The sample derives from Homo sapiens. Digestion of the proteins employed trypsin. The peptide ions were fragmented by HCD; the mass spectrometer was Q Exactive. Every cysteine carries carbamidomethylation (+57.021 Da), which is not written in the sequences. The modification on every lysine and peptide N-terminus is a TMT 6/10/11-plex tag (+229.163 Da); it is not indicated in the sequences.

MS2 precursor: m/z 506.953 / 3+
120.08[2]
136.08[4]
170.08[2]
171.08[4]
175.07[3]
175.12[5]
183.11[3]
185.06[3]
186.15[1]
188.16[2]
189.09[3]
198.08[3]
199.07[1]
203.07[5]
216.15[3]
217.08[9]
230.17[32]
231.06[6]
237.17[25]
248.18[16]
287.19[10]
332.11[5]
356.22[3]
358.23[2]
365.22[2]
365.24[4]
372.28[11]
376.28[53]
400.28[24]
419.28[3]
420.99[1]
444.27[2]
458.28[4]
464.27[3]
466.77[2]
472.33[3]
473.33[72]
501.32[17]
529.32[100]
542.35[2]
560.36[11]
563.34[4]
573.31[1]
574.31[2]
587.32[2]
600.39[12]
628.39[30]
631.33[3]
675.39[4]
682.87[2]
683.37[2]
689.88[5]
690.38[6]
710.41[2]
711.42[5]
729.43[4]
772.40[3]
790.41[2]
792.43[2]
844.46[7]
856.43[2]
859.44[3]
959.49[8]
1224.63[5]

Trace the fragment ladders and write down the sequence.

Neutral precursor mass: 1517.837 Da, from m/z 506.953 at charge 3+.

The y ladder begins at 19.018 (water plus a proton) and is read from the C-terminus:
y1 376.28: +357.26 = K(+229.16)
y2 473.33: +97.05 = P
y3 560.36: +87.03 = S
y4 675.39: +115.03 = D
y5 790.41: +115.02 = D
Between the last y ion and the whole peptide (MH+): 728.43 = an unassigned stretch

Starting from a proton (1.007), the b series reads from the N-terminus:
b1 287.19: +286.18 = G with the terminal +229.16
b2 400.28: +113.09 = L/I
b3 529.32: +129.04 = E
b4 628.39: +99.07 = V
b5 729.43: +101.04 = T
b6 844.46: +115.03 = D
b7 959.49: +115.03 = D
Difference between MH+ less water and the last b ion: 541.34 = an unassigned stretch

The matched peptide is GLEVTDDSPK, calculated mass 1517.834 Da. Telling L from I takes more than these masses.

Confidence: 99%
Labelled peaks: y1 376.28, y2 473.33, y2^2+ 237.17, y3 560.36, y4 675.39, y5 790.41, b1 287.19, b2 400.28, b3 529.32, b4 628.39, b5 729.43, b6 844.46, b7 959.49, y3-18 542.35, y5-18 772.40, b5-18 711.42, a2 372.28, a3 501.32, a4 600.39, internal-DS-28 175.07, internal-DS-18 185.06, internal-TD-28 189.09, internal-TD-18 199.07, internal-DS 203.07, internal-TD 217.08, internal-DD 231.06, internal-TDD 332.11, whole tag 230.17